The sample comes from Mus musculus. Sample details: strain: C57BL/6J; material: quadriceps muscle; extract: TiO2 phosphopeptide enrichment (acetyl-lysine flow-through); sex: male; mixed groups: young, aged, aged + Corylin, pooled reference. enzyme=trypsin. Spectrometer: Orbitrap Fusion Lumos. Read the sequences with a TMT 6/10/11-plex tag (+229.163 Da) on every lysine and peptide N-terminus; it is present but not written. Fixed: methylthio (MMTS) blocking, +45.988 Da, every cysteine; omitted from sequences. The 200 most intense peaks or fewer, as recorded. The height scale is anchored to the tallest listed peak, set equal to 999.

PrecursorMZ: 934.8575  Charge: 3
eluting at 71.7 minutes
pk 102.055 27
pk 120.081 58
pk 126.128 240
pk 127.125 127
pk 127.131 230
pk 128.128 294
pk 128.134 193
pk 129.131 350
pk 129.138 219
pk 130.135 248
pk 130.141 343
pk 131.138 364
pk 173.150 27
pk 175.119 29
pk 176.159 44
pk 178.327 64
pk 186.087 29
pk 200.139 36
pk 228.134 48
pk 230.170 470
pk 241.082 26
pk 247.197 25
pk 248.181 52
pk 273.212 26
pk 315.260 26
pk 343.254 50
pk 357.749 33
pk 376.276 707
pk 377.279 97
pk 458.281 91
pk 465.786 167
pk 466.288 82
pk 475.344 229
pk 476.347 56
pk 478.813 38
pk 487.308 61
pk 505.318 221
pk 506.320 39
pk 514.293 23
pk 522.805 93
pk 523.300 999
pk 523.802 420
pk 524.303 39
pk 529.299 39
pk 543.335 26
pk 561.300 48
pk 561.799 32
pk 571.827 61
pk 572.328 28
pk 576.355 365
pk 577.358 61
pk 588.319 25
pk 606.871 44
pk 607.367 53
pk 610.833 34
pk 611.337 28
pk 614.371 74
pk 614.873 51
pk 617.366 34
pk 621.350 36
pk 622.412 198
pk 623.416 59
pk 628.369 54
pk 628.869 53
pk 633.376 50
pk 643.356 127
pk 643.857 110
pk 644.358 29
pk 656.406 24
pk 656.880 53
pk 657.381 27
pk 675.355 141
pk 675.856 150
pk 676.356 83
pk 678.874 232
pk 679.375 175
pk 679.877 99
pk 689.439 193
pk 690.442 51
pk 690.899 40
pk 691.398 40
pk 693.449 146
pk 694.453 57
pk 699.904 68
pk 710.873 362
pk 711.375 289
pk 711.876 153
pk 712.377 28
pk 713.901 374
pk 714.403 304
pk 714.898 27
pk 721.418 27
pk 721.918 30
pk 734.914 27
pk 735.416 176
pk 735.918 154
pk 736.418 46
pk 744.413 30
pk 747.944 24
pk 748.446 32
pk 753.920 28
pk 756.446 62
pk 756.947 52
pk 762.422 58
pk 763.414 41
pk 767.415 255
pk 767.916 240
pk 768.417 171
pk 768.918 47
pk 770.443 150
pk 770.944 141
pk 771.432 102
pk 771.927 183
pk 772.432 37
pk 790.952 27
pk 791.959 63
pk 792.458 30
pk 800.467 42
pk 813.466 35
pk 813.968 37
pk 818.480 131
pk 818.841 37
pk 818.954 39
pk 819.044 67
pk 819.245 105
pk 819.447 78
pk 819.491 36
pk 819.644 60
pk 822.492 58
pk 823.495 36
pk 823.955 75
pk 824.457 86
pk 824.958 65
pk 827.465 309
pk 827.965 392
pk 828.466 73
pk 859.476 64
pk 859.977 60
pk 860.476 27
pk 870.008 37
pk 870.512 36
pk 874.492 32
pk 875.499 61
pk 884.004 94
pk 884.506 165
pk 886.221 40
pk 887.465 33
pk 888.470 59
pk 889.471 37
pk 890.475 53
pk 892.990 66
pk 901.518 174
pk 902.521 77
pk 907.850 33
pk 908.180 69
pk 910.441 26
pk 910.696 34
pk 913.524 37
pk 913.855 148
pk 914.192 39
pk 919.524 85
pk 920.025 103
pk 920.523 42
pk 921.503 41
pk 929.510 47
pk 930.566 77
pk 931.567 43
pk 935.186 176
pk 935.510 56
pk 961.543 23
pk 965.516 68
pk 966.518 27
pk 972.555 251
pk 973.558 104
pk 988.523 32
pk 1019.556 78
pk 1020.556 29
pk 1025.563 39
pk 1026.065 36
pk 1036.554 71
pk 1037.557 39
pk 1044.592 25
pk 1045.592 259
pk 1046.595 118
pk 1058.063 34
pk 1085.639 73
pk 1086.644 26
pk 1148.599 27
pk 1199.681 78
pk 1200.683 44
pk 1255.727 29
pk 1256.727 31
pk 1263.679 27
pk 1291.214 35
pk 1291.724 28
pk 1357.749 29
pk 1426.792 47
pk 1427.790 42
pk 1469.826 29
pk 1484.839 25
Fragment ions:
376.276  y(1)+ +K
505.318  y(2)+ +E
576.355  y(3)+ +A
689.439  y(4)+ +I
818.480  y(5)+ +E
965.516  y(6)+ +M[Oxidation]
1036.554  y(7)+ +A
1263.679  y(9)+ +NL
343.254  b(1)+ +L
458.281  b(2)+ +N[Deamidated]
930.566  b(4)+ +KD
465.786  b(4)++
1045.592  b(5)+ +D
523.300  b(5)++
571.827  b(6)++ +P
1255.727  b(7)+ +I
628.369  b(7)++
656.880  b(8)++ +G
1426.792  b(9)+ +N
713.901  b(9)++
770.443  b(10)++ +I
827.465  b(11)++ +N
884.004  b(12)++ +L
919.524  b(13)++ +A
487.308  y(2)-H2O+
800.467  y(5)-H2O+
901.518  y(6)-CH4SO+
972.555  y(7)-CH4SO+
1085.639  y(8)-CH4SO+
1199.681  y(9)-CH4SO+
514.293  b(5)-H2O++
818.954  b(11)-NH3++
875.499  b(12)-NH3++
315.260  a(1)+
913.524  parent-CH4SO+++
200.139  internal-NI-CO
228.134  internal-NI
588.319  internal-N[Deamidated]KD
102.055  E immonium
230.170  cleaved tag
126.128  reporter
127.125  reporter
127.131  reporter
128.128  reporter
128.134  reporter
129.131  reporter
129.138  reporter
130.135  reporter
130.141  reporter
131.138  reporter
377.279  y(1)+ isotope
466.288  b(4)++ isotope
506.320  y(2)+ isotope
523.802  b(5)++ isotope
524.303  b(5)++ 2nd isotope
572.328  b(6)++ isotope
577.358  y(3)+ isotope
628.869  b(7)++ isotope
657.381  b(8)++ isotope
690.442  y(4)+ isotope
714.403  b(9)++ isotope
714.898  b(9)++ 2nd isotope
770.944  b(10)++ isotope
827.965  b(11)++ isotope
828.466  b(11)++ 2nd isotope
884.506  b(12)++ isotope
902.521  y(6)-CH4SO+ isotope
920.025  b(13)++ isotope
920.523  b(13)++ 2nd isotope
931.567  b(4)+ isotope
966.518  y(6)+ isotope
973.558  y(7)-CH4SO+ isotope
1037.557  y(7)+ isotope
1046.595  b(5)+ isotope
1086.644  y(8)-CH4SO+ isotope
1200.683  y(9)-CH4SO+ isotope
1256.727  b(7)+ isotope
1427.790  b(9)+ isotope
Proposed peptide: LN[Deamidated]KDDPIGNINLAM[Oxidation]EIAEK
ID confidence: confident, 99%
Close rivals: none close
Precursor mass error: +1.9 ppm
Share of listed intensity explained: 58%
Cleavages seen: 17 of 18
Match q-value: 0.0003
Protein match: Alpha-actinin-2 (Actn2, Q9JI91)
Neutral mass: 2801.551 Da
Stretches of unproven order: K3-D4